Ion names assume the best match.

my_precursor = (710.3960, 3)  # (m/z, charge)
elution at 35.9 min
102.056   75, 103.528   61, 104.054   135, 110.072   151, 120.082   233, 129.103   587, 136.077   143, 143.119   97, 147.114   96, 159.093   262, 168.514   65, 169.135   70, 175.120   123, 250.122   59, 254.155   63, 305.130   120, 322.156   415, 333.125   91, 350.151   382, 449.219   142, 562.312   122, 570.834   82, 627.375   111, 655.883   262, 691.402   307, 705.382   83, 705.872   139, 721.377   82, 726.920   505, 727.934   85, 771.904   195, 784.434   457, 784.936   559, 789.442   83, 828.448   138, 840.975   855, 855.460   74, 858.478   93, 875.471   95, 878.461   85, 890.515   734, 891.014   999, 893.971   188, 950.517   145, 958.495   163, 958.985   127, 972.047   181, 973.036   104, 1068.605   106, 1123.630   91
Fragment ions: 175.120 y1 | 570.834 y11++ | 627.375 y12++ | 655.883 y13++ | 691.402 y14++ | 726.920 y15++ | 784.434 y16++ | 840.975 y17++ | 890.515 y18++ | 972.047 y19++ | 350.151 b2 | 449.219 b3 | 562.312 b4 | 1123.630 y11-NH3 | 322.156 a2 | 102.056 imm E | 136.077 imm Y | 159.093 imm W | 784.936 y16++ M+1 | 891.014 y18++ M+1
Proposed sequence: WYVIDAAGLPLGRVATEAAR (prob. 0.99)
Formula: C97H153N27O27
Calculated monoisotopic mass: 2128.1429 Da
Error: +10.9 ppm
Intensity explained: 64%
Bonds covered: 10 of 19
Taxon: Acididesulfobacillus acetoxydans
Precursor neutral mass: 2128.166 Da
Order not shown by the fragments: P10-A19

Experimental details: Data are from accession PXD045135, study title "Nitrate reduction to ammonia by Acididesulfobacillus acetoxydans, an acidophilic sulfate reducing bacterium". The analysed material came from Acididesulfobacillus acetoxydans. Sample conditions: strain: DSM 29876; material: cells; medium: anoxic basal medium with glycerol and yeast extract; time: mid-exponential phase; treatment: sulfate as electron acceptor (20 mM sulfate). Digested with trypsin. Instrument: Orbitrap Exploris 480; fragmentation: HCD.